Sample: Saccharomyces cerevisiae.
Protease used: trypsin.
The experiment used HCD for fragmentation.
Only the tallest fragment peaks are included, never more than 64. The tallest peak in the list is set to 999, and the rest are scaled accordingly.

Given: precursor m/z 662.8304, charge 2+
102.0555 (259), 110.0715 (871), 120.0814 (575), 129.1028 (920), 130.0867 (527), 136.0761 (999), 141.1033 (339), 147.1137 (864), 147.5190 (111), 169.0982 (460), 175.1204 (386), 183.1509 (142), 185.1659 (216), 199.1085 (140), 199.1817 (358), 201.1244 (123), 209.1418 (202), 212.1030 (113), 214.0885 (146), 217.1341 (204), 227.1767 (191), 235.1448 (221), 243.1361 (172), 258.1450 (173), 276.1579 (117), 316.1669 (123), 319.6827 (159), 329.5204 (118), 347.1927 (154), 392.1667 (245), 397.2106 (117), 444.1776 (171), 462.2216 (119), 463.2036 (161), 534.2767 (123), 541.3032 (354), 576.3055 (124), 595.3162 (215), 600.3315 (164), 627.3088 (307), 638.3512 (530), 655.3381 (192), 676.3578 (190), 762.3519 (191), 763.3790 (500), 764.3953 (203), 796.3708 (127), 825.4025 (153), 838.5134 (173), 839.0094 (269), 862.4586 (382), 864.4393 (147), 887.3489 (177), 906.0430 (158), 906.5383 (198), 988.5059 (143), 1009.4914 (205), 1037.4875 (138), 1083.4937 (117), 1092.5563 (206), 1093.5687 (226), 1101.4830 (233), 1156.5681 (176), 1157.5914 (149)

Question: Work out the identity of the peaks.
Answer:
  147.1137 y1
  276.1579 y2
  347.1927 y3
  462.2216 y4
  676.3578 y6
  763.3790 y7
  862.4586 y8
  1009.4914 y9
  1156.5681 y10
  627.3088 y11²⁺
  169.0982 b2
  316.1669 b3
  463.2036 b4
  129.1028 y1-H2O
  130.0867 y1-NH3
  258.1450 y2-H2O
  1092.5563 y10-CH4SO
  595.3162 y11-CH4SO²⁺
  141.1033 a2
  392.1667 internal PFM(+15.99)
  102.0555 imm. E
  120.0814 imm. F
  1093.5687 y10-CH4SO 13C

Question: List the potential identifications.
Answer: APFM(+15.99)VSTIDAEK (very high)

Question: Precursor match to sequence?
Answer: Theory gives m/z 662.8263; the error is then +6.2 ppm.

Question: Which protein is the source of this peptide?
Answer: Proline dehydrogenase, mitochondrial (PUT1, P09368), residues 249 to 260.